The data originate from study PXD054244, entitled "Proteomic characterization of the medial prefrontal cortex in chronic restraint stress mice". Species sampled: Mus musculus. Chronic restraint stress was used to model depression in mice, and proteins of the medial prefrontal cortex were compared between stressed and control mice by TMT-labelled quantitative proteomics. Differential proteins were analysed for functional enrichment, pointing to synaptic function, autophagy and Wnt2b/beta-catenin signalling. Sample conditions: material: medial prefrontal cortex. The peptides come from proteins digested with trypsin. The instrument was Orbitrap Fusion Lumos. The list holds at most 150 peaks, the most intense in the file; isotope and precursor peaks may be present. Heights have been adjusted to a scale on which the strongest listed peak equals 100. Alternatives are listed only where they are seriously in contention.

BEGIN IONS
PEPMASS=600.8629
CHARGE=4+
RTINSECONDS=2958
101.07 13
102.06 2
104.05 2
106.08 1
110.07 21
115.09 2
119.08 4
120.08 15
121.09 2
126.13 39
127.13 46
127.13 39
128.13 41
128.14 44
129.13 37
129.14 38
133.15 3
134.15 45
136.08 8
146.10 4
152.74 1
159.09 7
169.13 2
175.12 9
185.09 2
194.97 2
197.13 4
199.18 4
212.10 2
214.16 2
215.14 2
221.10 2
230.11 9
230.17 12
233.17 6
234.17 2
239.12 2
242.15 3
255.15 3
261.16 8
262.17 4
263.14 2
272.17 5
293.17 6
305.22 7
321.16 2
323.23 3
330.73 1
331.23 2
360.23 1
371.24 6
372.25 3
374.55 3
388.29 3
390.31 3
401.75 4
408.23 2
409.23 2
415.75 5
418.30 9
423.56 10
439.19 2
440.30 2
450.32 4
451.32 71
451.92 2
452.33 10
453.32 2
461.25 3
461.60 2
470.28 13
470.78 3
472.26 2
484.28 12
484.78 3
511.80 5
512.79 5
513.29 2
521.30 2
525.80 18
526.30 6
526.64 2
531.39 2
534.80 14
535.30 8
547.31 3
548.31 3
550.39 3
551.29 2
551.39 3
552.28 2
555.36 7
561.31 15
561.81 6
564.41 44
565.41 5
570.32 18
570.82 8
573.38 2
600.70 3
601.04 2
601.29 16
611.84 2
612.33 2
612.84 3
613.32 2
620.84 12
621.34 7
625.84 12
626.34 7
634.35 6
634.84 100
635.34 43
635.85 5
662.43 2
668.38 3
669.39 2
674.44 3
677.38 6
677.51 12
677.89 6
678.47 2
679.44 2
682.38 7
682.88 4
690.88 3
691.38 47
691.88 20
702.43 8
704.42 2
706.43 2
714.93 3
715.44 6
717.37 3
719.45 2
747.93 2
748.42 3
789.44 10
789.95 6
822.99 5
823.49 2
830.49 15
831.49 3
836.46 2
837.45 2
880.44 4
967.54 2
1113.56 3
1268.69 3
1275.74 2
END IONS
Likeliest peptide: [TMTpro]-IHFQHTAELITQLIK[TMTpro] - 0.99
Modifications: a TMTpro tag on the N-terminus and a TMTpro tag on K15; Theoretical neutral mass: 2399.4186 Da; Mass error: +1.6 ppm; Bond coverage: 12 of 14; Protein: A-type potassium channel modulatory protein DPP6 (Dpp6, Q9Z218); Neutral mass: 2399.422 Da
Annotated peaks: imm Q 101.07; imm E 102.06; imm H 110.07; imm F 120.08; imm F isotope 121.09; reporter ion 126.13; reporter ion 127.13; reporter ion 127.13; reporter ion 128.13; reporter ion 128.14; reporter ion 129.13; reporter ion 129.14; reporter ion 133.15; reporter ion 134.15; int IT-H2O 197.13; int TQ-H2O 212.10; int QL-CO 214.16; int IT 215.14; int HT-H2O 221.10; int TQ 230.11; int HT 239.12; int QL 242.15; whole tag 305.22; a1 390.31; b4^2 415.75; b1 418.30; b8^3 423.56; int HTAE 439.19; y1 451.32; y1 isotope 452.33; b5^2 484.28; b5^2 isotope 484.78; b6-H2O^2 525.80; b6-H2O^2 isotope 526.30; b6^2 534.80; b6^2 isotope 535.30; b2 555.36; b7-H2O^2 561.31; b7-H2O^2 isotope 561.81; y2 564.41; y2 isotope 565.41; b7^2 570.32; b7^2 isotope 570.82; b8-H2O^2 625.84; b8-H2O^2 isotope 626.34; b8^2 634.84; b8^2 isotope 635.34; b8^2 2nd isotope 635.85; a3 674.44; b9-H2O^2 682.38; b9-H2O^2 isotope 682.88; b9^2 691.38; b9^2 isotope 691.88; b3 702.43; b10^2 747.93; b10^2 isotope 748.42; b11-H2O^2 789.44; b4 830.49; b4 isotope 831.49; b5 967.54